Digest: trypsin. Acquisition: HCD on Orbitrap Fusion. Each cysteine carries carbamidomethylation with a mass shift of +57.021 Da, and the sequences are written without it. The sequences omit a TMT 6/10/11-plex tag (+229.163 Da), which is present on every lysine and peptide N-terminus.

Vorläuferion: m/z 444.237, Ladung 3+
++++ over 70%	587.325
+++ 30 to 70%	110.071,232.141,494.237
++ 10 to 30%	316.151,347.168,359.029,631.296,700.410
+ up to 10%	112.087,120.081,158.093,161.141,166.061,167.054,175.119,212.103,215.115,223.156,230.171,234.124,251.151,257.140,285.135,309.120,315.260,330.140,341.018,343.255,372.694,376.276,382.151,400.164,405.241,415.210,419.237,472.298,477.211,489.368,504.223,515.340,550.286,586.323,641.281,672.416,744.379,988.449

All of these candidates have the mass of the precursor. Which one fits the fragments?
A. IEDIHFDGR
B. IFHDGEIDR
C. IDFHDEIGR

Which one? A, IEDIHFDGR. For the b and y ions, the match counts are 15 for A, 3 for B and 5 for C.

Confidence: 0.99
Fragment matches:
ion	m/z
immonium H	110.07
immonium R-NH3	112.09
immonium F	120.08
y1-NH3	158.09
y1	175.12
y2-NH3	215.12
internal-IH-CO	223.16
whole tag	230.17
y2	232.14
internal-IH	251.15
internal-HF-CO	257.14
internal-HF	285.14
a1	315.26
y5^2	316.15
y3-NH3	330.14
b1	343.26
y3	347.17
y6^2	372.69
internal-HFD	400.16
b5^2	419.24
b2	472.30
y4-NH3	477.21
y4	494.24
b7^2	550.29
b3	587.33
y5	631.30
a4	672.42
b4	700.41
y6	744.38
y8	988.45